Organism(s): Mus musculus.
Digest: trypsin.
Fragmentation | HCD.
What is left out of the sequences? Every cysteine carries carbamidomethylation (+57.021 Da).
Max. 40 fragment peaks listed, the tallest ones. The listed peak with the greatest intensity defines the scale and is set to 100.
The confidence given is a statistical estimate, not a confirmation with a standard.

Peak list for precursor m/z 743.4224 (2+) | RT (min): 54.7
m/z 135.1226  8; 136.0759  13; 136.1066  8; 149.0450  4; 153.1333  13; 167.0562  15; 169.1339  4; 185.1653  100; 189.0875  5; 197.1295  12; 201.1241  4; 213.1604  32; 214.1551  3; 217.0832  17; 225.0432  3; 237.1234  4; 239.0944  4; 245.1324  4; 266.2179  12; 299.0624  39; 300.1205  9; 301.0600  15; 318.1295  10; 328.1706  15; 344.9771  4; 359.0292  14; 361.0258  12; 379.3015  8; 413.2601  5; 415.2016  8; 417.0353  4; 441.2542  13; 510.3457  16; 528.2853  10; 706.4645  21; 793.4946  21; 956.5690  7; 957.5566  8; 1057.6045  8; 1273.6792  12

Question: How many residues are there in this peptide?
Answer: The peptide has 13 residues.

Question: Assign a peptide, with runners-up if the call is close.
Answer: LVTDTYSPVMLIK[+6.0201]
Posterior probability: 0.99

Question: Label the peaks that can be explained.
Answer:
ion	m/z
y1-H2O	135.1226
Imm-Y	136.0759
y1-NH3	136.1066
y1	153.1333
internal PV-CO	169.1339
a2	185.1653
internal TD-CO	189.0875
internal PV	197.1295
internal VT	201.1241
b2	213.1604
internal TD	217.0832
internal ML	245.1324
y2	266.2179
internal TDT-H2O	300.1205
internal TDT	318.1295
internal PVM	328.1706
y3	379.3015
internal SPVM	415.2016
internal PVML	441.2542
y4	510.3457
y6	706.4645
y7	793.4946
y8	956.5690
y9	1057.6045
y11	1273.6792

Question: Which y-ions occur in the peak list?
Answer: y1, y2, y3, y4, y6, y7, y8, y9 and y11.

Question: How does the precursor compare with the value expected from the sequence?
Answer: The expected m/z is 743.4201, making the error +3.1 ppm.